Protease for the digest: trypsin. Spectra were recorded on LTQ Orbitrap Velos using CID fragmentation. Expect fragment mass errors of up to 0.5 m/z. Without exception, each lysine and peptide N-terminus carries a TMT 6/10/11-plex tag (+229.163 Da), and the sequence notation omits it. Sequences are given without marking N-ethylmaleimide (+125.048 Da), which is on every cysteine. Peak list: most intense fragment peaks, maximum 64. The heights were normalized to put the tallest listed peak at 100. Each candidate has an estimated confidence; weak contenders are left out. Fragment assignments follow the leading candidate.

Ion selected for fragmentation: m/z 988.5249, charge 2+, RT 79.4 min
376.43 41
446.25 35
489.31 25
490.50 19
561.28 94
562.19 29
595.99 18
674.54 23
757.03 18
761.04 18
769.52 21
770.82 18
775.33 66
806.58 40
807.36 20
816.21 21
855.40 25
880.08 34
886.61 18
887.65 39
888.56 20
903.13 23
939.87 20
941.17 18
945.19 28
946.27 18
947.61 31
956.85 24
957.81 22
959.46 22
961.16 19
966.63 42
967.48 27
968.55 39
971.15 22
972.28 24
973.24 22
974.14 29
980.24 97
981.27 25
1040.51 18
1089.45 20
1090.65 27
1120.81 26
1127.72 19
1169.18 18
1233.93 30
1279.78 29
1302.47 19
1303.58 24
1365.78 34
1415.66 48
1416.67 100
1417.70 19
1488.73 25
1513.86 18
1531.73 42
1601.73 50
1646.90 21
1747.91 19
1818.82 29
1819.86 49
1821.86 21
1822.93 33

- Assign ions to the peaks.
  376.43 -> y(1) +K; 489.31 -> y(2) +L; 887.65 -> y(5) +CAV; 1302.47 -> y(9); 1415.66 -> y(10) +L; 446.25 -> b(2) +TD; 561.28 -> b(3) +D; 674.54 -> b(4) +L; 1089.45 -> b(8); 1513.86 -> y(11)-17; 757.03 -> y(11)-18^2; 562.19 -> b(3)+i; 888.56 -> y(5)+i

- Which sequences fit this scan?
  1. TDDLSNDVCAVLK (0.95)